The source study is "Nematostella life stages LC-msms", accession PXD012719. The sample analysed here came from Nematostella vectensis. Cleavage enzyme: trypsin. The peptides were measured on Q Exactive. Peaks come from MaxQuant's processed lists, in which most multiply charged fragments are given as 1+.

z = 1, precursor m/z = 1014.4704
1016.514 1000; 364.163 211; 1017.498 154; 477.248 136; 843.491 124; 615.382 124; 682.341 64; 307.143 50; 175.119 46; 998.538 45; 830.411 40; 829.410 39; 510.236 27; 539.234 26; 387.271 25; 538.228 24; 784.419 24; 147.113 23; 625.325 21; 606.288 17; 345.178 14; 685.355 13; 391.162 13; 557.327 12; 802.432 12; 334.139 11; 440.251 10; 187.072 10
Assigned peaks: y1 at 147.113, b2 at 187.072, y2 at 307.143, b3 at 334.139, y3 at 364.163, b4 at 391.162, y4 at 477.248, a5 at 510.236, b5 at 538.228
Proposed peptides: {"GEFGFIGC[+57.0215]K": "very strong, 99%"}
Chemical formula: C46H67N11O13S | Mass error: -0.9 ppm | Matched intensity: 22% | Backbone bonds with an ion: 7 of 8 | Protein match: Fascin (NEMVEDRAFT_v1g182068, A7RUD3) | Taxon: Nematostella vectensis | Neutral mass: 1013.463 Da | Order taken from the database: G1-E2